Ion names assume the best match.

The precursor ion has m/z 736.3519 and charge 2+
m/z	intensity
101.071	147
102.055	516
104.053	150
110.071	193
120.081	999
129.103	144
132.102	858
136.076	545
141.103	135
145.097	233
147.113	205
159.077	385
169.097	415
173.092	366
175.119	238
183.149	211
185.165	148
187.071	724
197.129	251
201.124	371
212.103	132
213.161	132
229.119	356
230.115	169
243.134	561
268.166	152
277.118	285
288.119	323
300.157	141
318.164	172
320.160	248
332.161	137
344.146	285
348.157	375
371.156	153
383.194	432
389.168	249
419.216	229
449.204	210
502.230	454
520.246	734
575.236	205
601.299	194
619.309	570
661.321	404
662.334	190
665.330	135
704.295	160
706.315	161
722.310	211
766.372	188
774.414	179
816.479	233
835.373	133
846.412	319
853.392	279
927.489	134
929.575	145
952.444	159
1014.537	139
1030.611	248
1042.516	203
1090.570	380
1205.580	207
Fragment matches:
imm E	102.055
imm F	120.081
y(1)	132.102
a(2)	145.097
b(2)	173.092
y(2)-H2O	243.134
int. GET	288.119
y(3)-H2O	300.157
y(3)	318.164
b(3)	320.160
int. AFE	348.157
int. GETT	389.168
y(4)	419.216
b(4)	449.204
b(5)-H2O	502.230
b(5)	520.246
b(6)-H2O	601.299
b(6)	619.309
y(7)	706.315
b(7)	766.372
y(8)-H2O	835.373
y(8)	853.392
b(9)	952.444
ID: TAFEAVFGETTGEI
Probability: 99%
Lower-ranked matches: nothing close
Chemical formula: C66H98N14O24 | Error: +1.0 ppm | Matched intensity: 46% | Backbone bonds with an ion: 10 of 13 | Observed mass: 1470.689 Da | Order not fixed by the main ion series: T1-A2, G8-E9, G12-E13

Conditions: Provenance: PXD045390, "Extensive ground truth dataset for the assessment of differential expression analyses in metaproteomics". Proteins were subjected to digestion with trypsin. Fragment spectra were generated by HCD and measured on Orbitrap Exploris 480.